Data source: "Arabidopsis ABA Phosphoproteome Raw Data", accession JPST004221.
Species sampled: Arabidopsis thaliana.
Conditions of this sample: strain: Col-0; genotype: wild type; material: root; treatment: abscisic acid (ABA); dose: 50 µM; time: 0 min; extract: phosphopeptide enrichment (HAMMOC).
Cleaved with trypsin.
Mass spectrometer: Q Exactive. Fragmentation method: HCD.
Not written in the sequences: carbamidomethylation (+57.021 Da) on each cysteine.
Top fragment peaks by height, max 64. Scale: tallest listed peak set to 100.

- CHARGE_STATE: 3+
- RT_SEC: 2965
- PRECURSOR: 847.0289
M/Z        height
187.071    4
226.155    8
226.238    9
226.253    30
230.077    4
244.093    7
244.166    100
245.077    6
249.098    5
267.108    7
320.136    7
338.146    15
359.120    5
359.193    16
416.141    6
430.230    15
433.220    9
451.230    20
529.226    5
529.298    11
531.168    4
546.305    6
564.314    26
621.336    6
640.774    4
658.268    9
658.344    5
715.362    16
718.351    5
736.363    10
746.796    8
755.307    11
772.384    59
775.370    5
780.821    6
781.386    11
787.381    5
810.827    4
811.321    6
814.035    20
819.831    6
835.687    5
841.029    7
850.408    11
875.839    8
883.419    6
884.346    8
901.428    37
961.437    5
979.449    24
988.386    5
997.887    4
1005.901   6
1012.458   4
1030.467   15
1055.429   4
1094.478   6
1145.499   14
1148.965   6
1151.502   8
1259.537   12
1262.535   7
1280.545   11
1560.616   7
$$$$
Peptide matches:
- EHALLGDNEN[+0.9840]GENDEEGGEVADPK, 99%
Elemental formula: C102H155N29O47; Error: +0.7 ppm; Intensity explained: 85%; Cleavages seen: 21 of 23; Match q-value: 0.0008; Observed mass: 2538.065 Da
What each peak is:
* 187.071 = internal GE
* 226.155 = y2-H2O
* 230.077 = internal DN
* 244.093 = internal NE
* 244.166 = y2
* 245.077 = internal EN[+0.9840]
* 249.098 = b2-H2O
* 267.108 = b2
* 320.136 = b3-H2O
* 338.146 = b3
* 359.120 = internal DNE
* 359.193 = y3
* 416.141 = internal GDNE
* 430.230 = y4
* 433.220 = b4-H2O
* 451.230 = b4
* 529.298 = y5
* 546.305 = b5-H2O
* 564.314 = b5
* 621.336 = b6
* 640.774 = b12²⁺
* 658.344 = y6
* 715.362 = y7
* 718.351 = b7-H2O
* 736.363 = b7
* 746.796 = b14-NH3²⁺
* 755.307 = b14²⁺
* 772.384 = y8
* 780.821 = y15²⁺
* 810.827 = b15-H2O²⁺
* 811.321 = b15-NH3²⁺
* 819.831 = b15²⁺
* 841.029 = precursor-H2O³⁺
* 850.408 = b8
* 875.839 = b16-NH3²⁺
* 883.419 = y9-H2O
* 884.346 = b16²⁺
* 901.428 = y9
* 961.437 = b9-H2O
* 979.449 = b9
* 988.386 = y19²⁺
* 1005.901 = b19²⁺
* 1012.458 = y10-H2O
* 1030.467 = y10
* 1055.429 = b20²⁺
* 1094.478 = b10
* 1145.499 = y11
* 1151.502 = b11
* 1259.537 = y12
* 1262.535 = b12-H2O
* 1280.545 = b12
* 1560.616 = y15